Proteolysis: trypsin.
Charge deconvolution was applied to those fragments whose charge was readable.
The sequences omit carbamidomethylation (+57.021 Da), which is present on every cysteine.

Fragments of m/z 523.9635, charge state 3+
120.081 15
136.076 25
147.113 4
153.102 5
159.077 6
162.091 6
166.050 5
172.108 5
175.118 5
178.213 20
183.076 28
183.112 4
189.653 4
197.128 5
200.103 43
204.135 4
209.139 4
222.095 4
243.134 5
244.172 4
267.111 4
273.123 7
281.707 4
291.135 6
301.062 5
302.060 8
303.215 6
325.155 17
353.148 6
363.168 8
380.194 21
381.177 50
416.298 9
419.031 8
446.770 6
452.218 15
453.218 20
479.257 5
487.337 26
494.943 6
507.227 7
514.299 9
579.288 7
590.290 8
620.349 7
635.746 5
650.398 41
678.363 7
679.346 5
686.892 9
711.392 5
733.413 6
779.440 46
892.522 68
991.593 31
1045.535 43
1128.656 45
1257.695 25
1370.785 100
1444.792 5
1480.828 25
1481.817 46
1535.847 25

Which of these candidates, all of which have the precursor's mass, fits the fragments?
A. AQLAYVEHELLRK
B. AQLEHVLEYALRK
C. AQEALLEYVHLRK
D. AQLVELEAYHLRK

B, namely AQLEHVLEYALRK.

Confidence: high
Explained peaks: 136.076 Y immonium | 147.113 y1 | 172.108 a2 | 183.076 b2-NH3 | 200.103 b2 | 243.134 int(LE) | 244.172 y4(2+) | 267.111 int(EH) | 303.215 y2 | 380.194 int(LEH) | 416.298 y3 | 446.770 y7(2+) | 487.337 y4 | 579.288 b5 | 620.349 y10-H2O(2+) | 650.398 y5 | 678.363 b6 | 779.440 y6 | 892.522 y7 | 991.593 y8 | 1128.656 y9 | 1257.695 y10 | 1370.785 y11 | 1480.828 y12-H2O | 1481.817 y12-NH3